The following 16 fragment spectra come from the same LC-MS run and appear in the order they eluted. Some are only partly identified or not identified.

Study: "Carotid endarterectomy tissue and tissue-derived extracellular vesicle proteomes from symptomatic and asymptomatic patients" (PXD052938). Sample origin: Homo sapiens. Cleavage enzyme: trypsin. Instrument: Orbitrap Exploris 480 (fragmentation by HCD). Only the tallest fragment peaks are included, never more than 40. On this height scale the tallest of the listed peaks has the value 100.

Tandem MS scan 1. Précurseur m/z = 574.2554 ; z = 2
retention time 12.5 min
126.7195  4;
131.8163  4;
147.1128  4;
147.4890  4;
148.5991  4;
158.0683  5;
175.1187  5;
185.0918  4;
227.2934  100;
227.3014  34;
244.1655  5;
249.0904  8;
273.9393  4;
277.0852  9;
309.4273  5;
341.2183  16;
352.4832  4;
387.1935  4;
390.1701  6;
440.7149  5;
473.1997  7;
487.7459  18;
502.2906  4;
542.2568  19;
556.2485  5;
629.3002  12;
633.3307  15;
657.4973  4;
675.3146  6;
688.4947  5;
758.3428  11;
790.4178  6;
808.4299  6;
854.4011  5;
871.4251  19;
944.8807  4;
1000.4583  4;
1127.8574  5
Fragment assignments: 473.20 [y5], 629.30 [y6], 758.34 [y7], 871.43 [y8], 277.09 [b2], 390.17 [b3], 675.31 [b5], 1000.46 [b9], 854.40 [y8-NH3], 249.09 [a2], 542.26 [prec-CH4SO++]
ID: M[+15.9949]ELERPGGNE - 99%

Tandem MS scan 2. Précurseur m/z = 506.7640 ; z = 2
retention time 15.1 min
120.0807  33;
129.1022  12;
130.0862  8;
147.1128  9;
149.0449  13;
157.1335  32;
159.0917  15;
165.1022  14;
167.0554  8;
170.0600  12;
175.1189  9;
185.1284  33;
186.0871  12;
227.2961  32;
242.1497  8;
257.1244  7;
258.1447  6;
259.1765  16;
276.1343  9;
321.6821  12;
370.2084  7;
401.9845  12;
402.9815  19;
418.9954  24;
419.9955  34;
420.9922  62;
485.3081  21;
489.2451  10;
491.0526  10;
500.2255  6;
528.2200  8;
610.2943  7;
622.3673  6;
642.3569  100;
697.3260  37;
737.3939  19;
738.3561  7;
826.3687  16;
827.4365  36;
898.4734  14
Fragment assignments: 147.11 [y1], 485.31 [y4], 622.37 [y5], 737.39 [y6], 276.13 [b2], 528.22 [b4], 738.36 [b6], 129.10 [y1-H2O], 130.09 [y1-NH3], 258.14 [y2-NH3], 500.23 [a4], 120.08 [F immonium]
ID: FQDHPLQK - 99%

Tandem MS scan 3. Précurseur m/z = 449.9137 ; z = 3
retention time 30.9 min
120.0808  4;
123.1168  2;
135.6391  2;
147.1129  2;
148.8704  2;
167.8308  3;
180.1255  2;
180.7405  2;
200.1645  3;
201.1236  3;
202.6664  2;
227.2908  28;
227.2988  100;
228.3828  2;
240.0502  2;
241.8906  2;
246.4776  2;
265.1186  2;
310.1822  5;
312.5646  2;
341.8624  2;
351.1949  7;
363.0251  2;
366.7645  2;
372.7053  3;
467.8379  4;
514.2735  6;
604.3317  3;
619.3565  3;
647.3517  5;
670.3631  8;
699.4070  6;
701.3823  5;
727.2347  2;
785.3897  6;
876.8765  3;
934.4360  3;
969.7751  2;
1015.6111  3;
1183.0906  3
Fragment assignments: 147.11 [y1], 604.33 [y5], 701.38 [y6], 351.19 [y6++], 647.35 [b5], 372.71 [b6++], 619.36 [a5], 120.08 [F immonium]
ID: TFRELPSLEQK - 50%

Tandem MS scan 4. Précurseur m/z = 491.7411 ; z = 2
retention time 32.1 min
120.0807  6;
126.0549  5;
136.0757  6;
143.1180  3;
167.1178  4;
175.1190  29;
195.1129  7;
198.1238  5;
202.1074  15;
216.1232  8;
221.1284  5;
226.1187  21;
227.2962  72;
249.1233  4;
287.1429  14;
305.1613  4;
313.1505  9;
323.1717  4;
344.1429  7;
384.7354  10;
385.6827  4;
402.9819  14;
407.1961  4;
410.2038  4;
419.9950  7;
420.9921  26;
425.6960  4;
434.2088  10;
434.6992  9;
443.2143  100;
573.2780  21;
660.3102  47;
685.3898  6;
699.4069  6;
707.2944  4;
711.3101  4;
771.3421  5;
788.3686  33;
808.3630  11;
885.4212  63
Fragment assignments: 175.12 [y1], 573.28 [y4], 287.14 [y4++], 660.31 [y5], 788.37 [y6], 885.42 [y7], 443.21 [y7++], 195.11 [b2], 323.17 [b3], 410.20 [b4], 808.36 [b7], 771.34 [y6-NH3], 385.68 [y6-H2O++], 434.21 [y7-H2O++], 434.70 [y7-NH3++], 305.16 [b3-H2O], 167.12 [a2], 198.12 [internal-PQ-CO], 226.12 [internal-PQ], 313.15 [internal-PQS], 711.31 [internal-PQSPWD]
ID: PPQSPWDR - 99%

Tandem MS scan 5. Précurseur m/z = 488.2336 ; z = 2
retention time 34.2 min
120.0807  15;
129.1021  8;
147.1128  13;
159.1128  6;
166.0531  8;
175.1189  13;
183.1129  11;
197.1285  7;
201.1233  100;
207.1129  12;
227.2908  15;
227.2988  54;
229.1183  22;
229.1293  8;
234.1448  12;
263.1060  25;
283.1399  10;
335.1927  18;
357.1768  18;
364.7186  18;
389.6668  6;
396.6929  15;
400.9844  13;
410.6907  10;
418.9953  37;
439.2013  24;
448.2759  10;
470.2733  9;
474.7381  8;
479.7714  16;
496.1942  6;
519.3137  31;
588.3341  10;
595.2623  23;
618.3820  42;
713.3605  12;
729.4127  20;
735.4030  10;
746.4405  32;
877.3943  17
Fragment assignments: 166.05 [y1], 263.11 [y2], 713.36 [b6], 207.11 [a2], 120.08 [F immonium]
ID: SFVHLEPM[+15.9949] - 30%

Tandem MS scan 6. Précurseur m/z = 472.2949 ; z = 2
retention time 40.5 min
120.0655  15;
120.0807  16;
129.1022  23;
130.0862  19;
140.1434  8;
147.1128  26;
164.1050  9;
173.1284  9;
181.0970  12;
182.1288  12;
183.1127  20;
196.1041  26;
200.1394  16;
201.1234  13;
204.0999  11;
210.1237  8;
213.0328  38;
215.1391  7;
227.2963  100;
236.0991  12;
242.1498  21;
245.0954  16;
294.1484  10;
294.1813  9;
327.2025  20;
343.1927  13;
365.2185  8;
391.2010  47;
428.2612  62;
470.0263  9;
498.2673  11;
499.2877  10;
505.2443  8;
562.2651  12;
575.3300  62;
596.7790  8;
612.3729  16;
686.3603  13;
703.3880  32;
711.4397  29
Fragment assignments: 120.07 [y1], 499.29 [b5], 612.37 [b6], 711.44 [b7], 215.14 [y2-H2O]
ID: KGDVVIVLT - 85%

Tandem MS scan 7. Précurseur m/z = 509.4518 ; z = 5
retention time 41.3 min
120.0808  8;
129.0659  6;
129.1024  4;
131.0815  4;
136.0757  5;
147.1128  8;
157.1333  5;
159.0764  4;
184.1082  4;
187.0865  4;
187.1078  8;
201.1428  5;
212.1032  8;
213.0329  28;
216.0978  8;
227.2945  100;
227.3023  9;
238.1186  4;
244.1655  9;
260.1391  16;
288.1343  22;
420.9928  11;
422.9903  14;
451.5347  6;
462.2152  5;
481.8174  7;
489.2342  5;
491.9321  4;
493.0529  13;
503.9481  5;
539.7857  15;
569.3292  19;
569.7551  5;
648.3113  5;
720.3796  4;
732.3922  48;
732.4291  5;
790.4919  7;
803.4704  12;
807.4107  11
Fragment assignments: 147.11 [y1], 720.38 [y6], 807.41 [y7], 539.79 [y10++], 491.93 [y14+++], 216.10 [b2], 462.22 [b9++], 129.10 [y1-H2O]
ID: TNAVAHVDDM[+15.9949]PNALSALSDLHAHK - 70% / TNAVAHVDDMP[+15.9949]NALSALSDLHAHK - 20%

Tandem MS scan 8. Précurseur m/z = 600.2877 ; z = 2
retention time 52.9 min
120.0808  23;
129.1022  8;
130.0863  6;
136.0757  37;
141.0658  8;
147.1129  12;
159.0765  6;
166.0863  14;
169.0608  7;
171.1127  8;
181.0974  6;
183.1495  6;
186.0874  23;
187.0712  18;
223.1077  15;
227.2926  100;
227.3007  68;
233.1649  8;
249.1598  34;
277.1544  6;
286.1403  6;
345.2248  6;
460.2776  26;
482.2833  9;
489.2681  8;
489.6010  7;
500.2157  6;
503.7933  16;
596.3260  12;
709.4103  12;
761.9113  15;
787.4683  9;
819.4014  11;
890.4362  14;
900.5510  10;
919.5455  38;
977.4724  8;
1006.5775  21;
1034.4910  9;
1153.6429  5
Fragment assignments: 166.09 [y1], 223.11 [y2], 819.40 [b7], 890.44 [b8], 977.47 [b9], 1034.49 [b10], 120.08 [F immonium]
ID: GRTFDEIASGF - 75%

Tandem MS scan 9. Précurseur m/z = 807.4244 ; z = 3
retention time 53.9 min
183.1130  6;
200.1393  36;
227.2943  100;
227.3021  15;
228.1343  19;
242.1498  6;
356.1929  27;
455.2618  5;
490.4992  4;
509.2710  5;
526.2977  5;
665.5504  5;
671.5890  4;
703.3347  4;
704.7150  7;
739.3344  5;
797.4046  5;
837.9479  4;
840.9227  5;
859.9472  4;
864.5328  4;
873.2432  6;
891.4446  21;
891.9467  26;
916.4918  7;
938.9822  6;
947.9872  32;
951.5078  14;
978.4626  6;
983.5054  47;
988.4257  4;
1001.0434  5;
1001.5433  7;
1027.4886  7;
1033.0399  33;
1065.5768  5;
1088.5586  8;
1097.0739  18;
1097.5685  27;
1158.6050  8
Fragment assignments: 797.40 [y7], 1027.49 [y9], 840.92 [y15++], 891.44 [y16++], 947.99 [y17++], 983.51 [y18++], 1033.04 [y19++], 1097.07 [y20++], 228.13 [b2], 356.19 [b3], 455.26 [b4], 526.30 [b5], 938.98 [y17-H2O++], 951.51 [y18-CH4SO++], 1001.04 [y19-CH4SO++], 1088.56 [y20-NH3++], 509.27 [b5-NH3], 200.14 [a2], 242.15 [internal-LQ], 891.95 [y16++ isotope], 1001.54 [y19-CH4SO++ isotope], 1097.57 [y20++ isotope]
ID: NLQVALTS[-18.0106]KQQSLETAM[+15.9949]SFVAR - 20% / NLQVALTSKQQS[-18.0106]LETAM[+15.9949]SFVAR - 15%

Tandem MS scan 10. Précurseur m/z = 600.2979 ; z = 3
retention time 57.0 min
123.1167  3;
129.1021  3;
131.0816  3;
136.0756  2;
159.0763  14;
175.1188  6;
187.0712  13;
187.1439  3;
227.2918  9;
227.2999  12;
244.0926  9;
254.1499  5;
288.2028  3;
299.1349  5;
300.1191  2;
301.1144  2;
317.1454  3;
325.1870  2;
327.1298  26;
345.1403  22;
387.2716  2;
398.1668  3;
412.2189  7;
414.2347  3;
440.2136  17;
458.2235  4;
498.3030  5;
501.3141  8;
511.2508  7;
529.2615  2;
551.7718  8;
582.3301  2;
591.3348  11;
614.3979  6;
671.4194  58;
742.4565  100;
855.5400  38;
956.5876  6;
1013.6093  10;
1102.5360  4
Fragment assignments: 325.19 [y5++], 159.08 [b2], 317.15 [b4], 129.10 [y1-H2O], 299.13 [b4-H2O], 412.22 [b5-H2O], 131.08 [a2], 136.08 [Y immonium]
ID: ASASLLEEADYELLM[+15.9949]K - 60%

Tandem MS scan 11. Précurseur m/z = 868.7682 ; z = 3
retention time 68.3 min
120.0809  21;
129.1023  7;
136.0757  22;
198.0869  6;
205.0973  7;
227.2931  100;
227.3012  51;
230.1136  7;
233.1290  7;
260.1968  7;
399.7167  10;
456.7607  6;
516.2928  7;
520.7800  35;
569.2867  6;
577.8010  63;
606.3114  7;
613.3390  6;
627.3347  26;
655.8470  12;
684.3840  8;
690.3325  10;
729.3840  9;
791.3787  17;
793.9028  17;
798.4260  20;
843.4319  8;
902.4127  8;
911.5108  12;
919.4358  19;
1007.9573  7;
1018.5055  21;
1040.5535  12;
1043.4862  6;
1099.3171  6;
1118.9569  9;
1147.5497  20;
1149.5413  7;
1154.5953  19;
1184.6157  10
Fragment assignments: 260.20 [y2], 690.33 [y6], 791.38 [y7], 919.44 [y8], 1018.51 [y9], 1147.55 [y10], 516.29 [b4], 684.38 [b6], 798.43 [b7], 399.72 [b7++], 911.51 [b8], 1040.55 [b9], 520.78 [b9++], 1154.60 [b10], 577.80 [b10++], 627.33 [b11++], 655.85 [b12++], 729.38 [b13++], 793.90 [b14++], 843.43 [b15++], 129.10 [y1-H2O], 902.41 [y8-NH3], 569.29 [b10-NH3++], 233.13 [a2], 205.10 [internal-GF], 230.11 [internal-QT], 120.08 [F immonium], 136.08 [Y immonium]
ID: PYRVPANLENVGFEVQTAEDDLK - 99%

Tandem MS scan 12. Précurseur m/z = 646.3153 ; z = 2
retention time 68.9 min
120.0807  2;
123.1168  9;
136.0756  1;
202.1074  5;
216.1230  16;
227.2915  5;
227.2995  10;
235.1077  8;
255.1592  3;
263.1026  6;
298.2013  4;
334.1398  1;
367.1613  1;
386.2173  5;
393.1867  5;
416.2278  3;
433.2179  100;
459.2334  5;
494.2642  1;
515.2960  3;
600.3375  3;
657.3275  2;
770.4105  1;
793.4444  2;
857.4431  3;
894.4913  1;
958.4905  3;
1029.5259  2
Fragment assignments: 494.26 [y4], 657.33 [y5], 770.41 [y6], 857.44 [y7], 958.49 [y8], 1029.53 [y9], 263.10 [b2], 334.14 [b3], 793.44 [y7-CH4SO], 894.49 [y8-CH4SO], 235.11 [a2], 120.08 [F immonium], 136.08 [Y immonium]
ID: N[+0.9840]FATSLYSM[+15.9949]IK - 95%

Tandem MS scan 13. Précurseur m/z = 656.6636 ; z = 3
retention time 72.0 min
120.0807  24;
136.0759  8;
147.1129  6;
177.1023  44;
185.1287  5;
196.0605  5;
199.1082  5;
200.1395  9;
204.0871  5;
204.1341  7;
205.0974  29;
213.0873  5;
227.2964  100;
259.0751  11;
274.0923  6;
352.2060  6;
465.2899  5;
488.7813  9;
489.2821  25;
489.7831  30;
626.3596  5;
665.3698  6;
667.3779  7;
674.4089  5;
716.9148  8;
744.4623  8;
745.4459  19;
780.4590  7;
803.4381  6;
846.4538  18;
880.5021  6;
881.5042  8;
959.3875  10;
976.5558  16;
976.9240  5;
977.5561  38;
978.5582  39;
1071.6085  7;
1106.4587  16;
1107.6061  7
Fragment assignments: 147.11 [y1], 674.41 [y6], 745.45 [y7], 667.38 [y12++], 716.91 [y13++], 846.45 [y16++], 213.09 [b2-CH4SO], 259.08 [b2-H2O], 959.39 [b9-H2O], 1106.46 [b10-H2O], 120.08 [F immonium]
ID: EM[+15.9949]SGDVRDAFVAIVQ[+0.9840]SVK - 85%

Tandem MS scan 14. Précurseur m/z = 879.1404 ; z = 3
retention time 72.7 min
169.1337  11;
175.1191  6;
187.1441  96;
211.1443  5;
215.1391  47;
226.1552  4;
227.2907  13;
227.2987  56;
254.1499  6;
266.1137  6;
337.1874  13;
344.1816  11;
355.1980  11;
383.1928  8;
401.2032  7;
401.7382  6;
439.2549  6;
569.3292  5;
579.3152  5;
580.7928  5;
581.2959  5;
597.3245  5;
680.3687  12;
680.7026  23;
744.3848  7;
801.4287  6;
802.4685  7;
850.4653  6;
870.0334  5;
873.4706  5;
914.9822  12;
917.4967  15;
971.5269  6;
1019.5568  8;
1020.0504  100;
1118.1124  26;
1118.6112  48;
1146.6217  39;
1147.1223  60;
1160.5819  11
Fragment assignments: 175.12 [y1], 802.47 [y6], 401.74 [y6++], 917.50 [y7], 1160.58 [y9], 580.79 [y9++], 744.38 [y12++], 850.47 [y14++], 914.98 [y15++], 971.53 [y16++], 1020.05 [y17++], 1118.11 [y19++], 1146.62 [y20++], 215.14 [b2], 344.18 [b3], 401.20 [b4], 597.32 [b6], 383.19 [b4-H2O], 579.32 [b6-H2O], 187.14 [a2], 569.33 [a6], 873.47 [prec-NH3+++], 211.14 [internal-PL], 254.15 [internal-GPV], 439.25 [internal-VPLE], 581.30 [y9++ isotope], 1118.61 [y19++ isotope], 1147.12 [y20++ isotope]
ID: TLEGPVPLEVIVIDQN[+0.9840]DNRPIFR - 85% / TLEGPVPLEVIVIDQ[+0.9840]NDNRPIFR - 10%

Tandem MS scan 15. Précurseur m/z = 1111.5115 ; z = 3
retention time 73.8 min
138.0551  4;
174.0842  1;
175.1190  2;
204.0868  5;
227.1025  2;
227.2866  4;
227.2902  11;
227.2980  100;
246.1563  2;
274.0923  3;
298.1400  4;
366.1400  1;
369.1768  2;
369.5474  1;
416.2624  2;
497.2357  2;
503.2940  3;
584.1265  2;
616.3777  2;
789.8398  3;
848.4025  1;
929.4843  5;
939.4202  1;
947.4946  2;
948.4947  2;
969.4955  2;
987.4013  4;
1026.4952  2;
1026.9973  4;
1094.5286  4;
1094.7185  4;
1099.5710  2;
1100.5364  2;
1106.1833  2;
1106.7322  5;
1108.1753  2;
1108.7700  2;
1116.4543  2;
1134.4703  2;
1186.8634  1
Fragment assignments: 175.12 [y1], 246.16 [y2], 416.26 [y4], 503.29 [y5], 616.38 [y6], 947.49 [y8], 1094.53 [y9], 1026.50 [y18++], 987.40 [b11], 1134.47 [b12], 929.48 [y8-H2O], 1116.45 [b12-H2O], 948.49 [y8 isotope], 1027.00 [y18++ isotope]
ID: LSGGDDDAAGQFFPEAAQVAYQM[+15.9949]W[+15.9949]ELSAVAR - 40%

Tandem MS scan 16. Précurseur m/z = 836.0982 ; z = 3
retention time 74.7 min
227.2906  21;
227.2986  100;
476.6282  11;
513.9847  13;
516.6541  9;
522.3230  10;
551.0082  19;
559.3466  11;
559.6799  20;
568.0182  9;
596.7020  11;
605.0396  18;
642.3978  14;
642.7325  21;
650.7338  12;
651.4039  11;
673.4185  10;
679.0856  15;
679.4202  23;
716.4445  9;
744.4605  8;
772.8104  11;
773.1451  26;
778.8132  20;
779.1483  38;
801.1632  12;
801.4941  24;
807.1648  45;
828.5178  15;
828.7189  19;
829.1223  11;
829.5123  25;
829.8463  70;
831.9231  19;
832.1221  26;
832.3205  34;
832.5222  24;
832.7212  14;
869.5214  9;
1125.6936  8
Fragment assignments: 869.52 [y8]
ID: SITLPDSTLGIM[+15.9949]SSMSPVKKPAET - 25% / SITLPDSTLGIMSSM[+15.9949]SPVKKPAET - 25%